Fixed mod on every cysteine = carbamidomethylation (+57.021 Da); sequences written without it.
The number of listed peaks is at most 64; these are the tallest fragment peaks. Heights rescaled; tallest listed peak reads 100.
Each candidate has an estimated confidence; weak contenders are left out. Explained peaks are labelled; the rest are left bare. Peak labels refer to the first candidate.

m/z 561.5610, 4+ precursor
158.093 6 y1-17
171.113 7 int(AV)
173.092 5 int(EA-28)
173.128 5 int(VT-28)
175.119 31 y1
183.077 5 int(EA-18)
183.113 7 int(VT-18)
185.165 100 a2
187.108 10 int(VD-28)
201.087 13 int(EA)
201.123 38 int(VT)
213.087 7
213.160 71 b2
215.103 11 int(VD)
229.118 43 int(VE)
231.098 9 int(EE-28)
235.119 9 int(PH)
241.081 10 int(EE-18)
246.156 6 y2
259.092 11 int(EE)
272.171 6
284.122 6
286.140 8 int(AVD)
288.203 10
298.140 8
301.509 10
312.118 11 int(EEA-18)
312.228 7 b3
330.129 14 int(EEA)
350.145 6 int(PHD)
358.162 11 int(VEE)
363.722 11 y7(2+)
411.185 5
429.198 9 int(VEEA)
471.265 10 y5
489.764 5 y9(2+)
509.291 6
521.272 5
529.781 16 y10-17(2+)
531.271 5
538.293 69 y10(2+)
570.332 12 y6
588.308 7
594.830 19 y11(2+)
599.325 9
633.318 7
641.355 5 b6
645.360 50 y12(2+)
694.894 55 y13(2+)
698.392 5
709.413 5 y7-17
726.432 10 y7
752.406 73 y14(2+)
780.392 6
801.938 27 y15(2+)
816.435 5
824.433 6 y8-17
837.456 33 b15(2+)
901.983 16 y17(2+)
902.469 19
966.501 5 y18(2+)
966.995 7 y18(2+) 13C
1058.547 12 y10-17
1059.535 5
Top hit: VLVEEAVDVTLPHDRVPAGAR, high
Modifications: none
Elemental formula: C98H163N29O31
Monoisotopic mass: 2242.2070 Da
Matched intensity: 87%
Bond coverage: 15 of 20
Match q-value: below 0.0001
Source protein: Phenylalanine--tRNA ligase alpha subunit (pheS, A0ABY6I2P5)
Location: 103-123
Species: Streptomyces peucetius

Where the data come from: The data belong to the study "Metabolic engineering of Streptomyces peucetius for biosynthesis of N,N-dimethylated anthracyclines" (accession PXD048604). Source species: Streptomyces peucetius subsp. caesius. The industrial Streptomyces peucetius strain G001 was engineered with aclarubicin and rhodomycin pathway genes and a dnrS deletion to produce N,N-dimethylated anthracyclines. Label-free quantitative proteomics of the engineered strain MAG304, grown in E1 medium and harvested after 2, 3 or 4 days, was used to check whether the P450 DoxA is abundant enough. The proteins were cleaved with trypsin. Spectra were acquired by HCD fragmentation; the instrument was Q Exactive HF.